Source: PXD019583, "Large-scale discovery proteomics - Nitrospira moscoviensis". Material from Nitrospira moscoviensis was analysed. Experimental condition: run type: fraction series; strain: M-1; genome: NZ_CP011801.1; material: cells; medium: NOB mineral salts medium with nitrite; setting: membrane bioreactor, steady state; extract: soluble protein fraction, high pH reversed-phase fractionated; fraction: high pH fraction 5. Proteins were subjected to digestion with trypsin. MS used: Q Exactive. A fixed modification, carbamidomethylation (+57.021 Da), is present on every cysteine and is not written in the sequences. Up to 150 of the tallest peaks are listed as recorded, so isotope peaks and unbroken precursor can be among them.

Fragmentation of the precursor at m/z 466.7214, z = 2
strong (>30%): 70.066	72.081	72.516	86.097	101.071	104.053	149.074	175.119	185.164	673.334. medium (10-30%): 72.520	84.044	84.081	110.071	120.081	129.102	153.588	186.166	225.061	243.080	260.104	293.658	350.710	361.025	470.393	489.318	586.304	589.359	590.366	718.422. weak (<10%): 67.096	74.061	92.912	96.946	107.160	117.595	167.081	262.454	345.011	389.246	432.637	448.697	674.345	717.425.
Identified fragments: y1 +R = 175.119 | y5 = 586.304 | y5++ = 293.658 | y6 +S = 673.334 | b2 +MQ = 260.104 | b2-NH3 = 243.080 | immonium P = 70.066 | immonium Q-NH3 = 84.044 | immonium Q = 101.071 | immonium M = 104.053
Likeliest peptide: MQSPAGWR [0.90]
Molecular formula: C40H61N13O11S; Calculated mass: 931.4334 Da; Precursor mass error: -5.5 ppm; Explained intensity: 32%; Backbone bonds with an ion: 3 of 7; Neutral mass: 931.428 Da; Residues the ladder does not order: M1-Q2, P4-W7